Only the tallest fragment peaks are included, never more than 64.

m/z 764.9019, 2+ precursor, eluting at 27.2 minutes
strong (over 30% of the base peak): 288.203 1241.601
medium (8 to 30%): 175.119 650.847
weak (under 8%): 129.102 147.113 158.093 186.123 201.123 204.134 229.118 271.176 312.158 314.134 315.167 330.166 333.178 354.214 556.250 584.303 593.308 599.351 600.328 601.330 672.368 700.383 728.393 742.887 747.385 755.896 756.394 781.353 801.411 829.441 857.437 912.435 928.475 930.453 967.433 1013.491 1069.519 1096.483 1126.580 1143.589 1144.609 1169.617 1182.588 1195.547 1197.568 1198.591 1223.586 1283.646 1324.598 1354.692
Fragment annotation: y1 +R 175.12, y2 +L 288.20, y5 +PTD 601.33, y6 +A 672.37, y7 +E 801.41, y8 +E 930.45, y10(2+) +LR 600.33, y11(2+) +T 650.85, b2 +VE 229.12, b3 +T 330.17, b5 +LR 599.35, b6 +E 728.39, b7 +E 857.44, b8 +A 928.48, b10 +PT 1126.58, b11 +D 1241.60, b12 +L 1354.69, y1-NH3 158.09, y2-NH3 271.18, y5-NH3 584.30, y8-H2O 912.44, y9-NH3 1069.52, b3-H2O 312.16, b11-H2O 1223.59, a2 201.12, a7 829.44, precursor-H2O(2+) 755.90, precursor-NH3(2+) 756.39, PTD internal 314.13
Rank 1: VETLREEAPTDLR
Match probability: 99%
PTMs: none | Theoretical neutral mass: 1527.7893 Da | Matched intensity: 83% | Measured neutral mass: 1527.789 Da

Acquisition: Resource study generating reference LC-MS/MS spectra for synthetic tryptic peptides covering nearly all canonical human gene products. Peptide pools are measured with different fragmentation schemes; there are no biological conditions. Conditions of this sample: run type: standard. Dissociation method: HCD. No biological sample was used; the peptides were synthesised.